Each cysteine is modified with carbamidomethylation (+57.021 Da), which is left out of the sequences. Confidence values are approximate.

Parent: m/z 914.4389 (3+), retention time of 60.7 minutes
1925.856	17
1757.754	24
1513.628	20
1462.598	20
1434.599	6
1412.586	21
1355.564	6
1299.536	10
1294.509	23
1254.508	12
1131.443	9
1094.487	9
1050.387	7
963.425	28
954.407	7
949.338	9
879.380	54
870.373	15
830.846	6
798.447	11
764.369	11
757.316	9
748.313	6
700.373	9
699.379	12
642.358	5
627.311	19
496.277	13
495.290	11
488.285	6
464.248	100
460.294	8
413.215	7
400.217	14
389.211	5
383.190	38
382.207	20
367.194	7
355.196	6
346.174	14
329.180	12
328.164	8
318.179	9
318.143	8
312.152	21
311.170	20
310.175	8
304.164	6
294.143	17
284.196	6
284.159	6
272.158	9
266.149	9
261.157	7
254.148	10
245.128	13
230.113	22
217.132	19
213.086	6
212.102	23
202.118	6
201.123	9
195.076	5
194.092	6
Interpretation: QTVALFGVPAPFTGTCSNEHYPGYK
Confidence in the match: confident, 99%
Modifications: only the fixed ones | Chemical formula: C125H181N31O37S | Precursor mass error: -0.2 ppm | Backbone bonds with an ion: 16 of 24 | Protein's organism: Phaeodactylum tricornutum | Measured neutral mass: 2740.295 Da | Order taken from the database: Q1-T2, L5-V8, P9-A10, S17-E19, Y24-K25
Annotated peaks: 464.248 -> y4 | 879.380 -> y15(2+) | 383.190 -> b4-NH3 | 963.425 -> y17(2+) | 1757.754 -> y15 | 212.102 -> b2-H2O | 230.113 -> b2 | 312.152 -> b3-NH3 | 1412.586 -> y12 | 1513.628 -> y13 | 382.207 -> b4-H2O | 311.170 -> b3-H2O | 217.132 -> int PF-CO | 627.311 -> y5 | 1925.856 -> y17 | 870.373 -> y15-H2O(2+) | 400.217 -> b4 | 346.174 -> int PFT | 245.128 -> int PF | 496.277 -> b5-NH3 | 699.379 -> b7-H2O | 1254.508 -> y10 | 329.180 -> b3 | 764.369 -> y6 | 495.290 -> b5-H2O | 798.447 -> b8-H2O | 254.148 -> int GVP | 201.123 -> int TV | 1094.487 -> y9 | 272.158 -> int TVA | 757.316 -> y13(2+) | 318.179 -> int LFG | 266.149 -> int PAP | 318.143 -> int YPG | 328.164 -> int PFT-H2O | 310.175 -> y2 | 367.194 -> y3 | 261.157 -> int LF | 413.215 -> int PAPF | 213.086 -> b2-NH3 | 304.164 -> int FGV | 284.196 -> int VAL | 202.118 -> a2 | 748.313 -> y13-H2O(2+) | 830.846 -> y14(2+) | 1355.564 -> y11 | 642.358 -> b6-H2O

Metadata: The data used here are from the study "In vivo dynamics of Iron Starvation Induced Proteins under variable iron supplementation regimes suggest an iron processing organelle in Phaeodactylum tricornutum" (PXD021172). This one is from Phaeodactylum tricornutum. Sample conditions: material: cells. The protease used was trypsin. The mass spectrometer used for acquisition was Q Exactive Plus.